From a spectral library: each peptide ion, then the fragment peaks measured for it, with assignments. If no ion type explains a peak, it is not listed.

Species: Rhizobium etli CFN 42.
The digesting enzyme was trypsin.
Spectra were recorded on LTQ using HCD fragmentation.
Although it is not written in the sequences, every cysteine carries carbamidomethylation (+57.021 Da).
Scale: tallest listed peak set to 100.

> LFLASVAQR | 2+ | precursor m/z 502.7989
120.0812,28 imm F
143.1184,5 int(VA-CO)
157.1340,6 int(LA-CO)
158.0930,3 y1-NH3
159.0767,2 int(AS)
171.1134,2 int(VA)
175.1195,19 y1
185.1287,4 int(LA)
233.1654,73 a2
261.1604,53 b2
285.1650,1 y2-H2O
286.1520,2 y2-NH3
299.1743,2 int(VAQ)
303.1778,4 y2
332.1989,5 int(FLA)
357.1890,1 y3-NH3
374.2146,14 y3
374.2448,11 b3
473.2841,12 y4
560.3167,46 y5
613.3425,2 y6-H2O
631.3537,70 y6
726.4259,2 y7-H2O
727.4167,2 y7-NH3
744.4380,100 y7
891.5093,15 y8
Estimated probability: 0.99